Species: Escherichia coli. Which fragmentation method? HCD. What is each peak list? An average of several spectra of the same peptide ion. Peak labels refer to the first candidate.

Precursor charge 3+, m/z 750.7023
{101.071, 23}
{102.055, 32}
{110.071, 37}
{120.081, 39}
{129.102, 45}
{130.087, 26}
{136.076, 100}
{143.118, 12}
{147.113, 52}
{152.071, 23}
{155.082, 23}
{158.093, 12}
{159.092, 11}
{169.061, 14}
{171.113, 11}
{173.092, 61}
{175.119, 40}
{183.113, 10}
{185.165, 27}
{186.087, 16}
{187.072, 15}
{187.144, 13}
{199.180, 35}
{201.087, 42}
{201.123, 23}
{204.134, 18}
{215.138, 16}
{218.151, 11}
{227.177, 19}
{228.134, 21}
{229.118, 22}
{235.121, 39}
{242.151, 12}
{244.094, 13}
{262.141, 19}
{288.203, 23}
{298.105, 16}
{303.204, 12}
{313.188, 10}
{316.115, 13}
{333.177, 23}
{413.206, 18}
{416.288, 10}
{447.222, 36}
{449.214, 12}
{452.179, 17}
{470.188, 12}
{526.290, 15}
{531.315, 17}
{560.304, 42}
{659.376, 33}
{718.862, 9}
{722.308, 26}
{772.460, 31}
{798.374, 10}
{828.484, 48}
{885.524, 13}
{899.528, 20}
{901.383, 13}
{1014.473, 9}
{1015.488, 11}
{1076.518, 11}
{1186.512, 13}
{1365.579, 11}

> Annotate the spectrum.
imm. Y: 136.076
a2: 173.092
y1: 147.113
y1-H2O: 129.102
b2: 201.087
y5: 560.304
imm. H: 110.071
y4: 447.222
y6: 659.376
imm. E: 102.055
y7: 772.460
y1-NH3: 130.087
y3: 333.177
y2: 262.141
b11: 1186.512
y8: 885.524
int PHVD: 449.214
b12: 1365.579
b9 13C: 1015.488
b7: 798.374
b9: 1014.473

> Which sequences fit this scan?
AEYTPHVDTGDY[Oxidation]IIVLNADK
Confidence: secure, 99%

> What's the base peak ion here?
Ion imm. Y is the peak at m/z 136.076: the immonium ion of tyrosine.

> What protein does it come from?
Large ribosomal subunit protein uL13 (rplM, P0AA10), residues 42 to 61.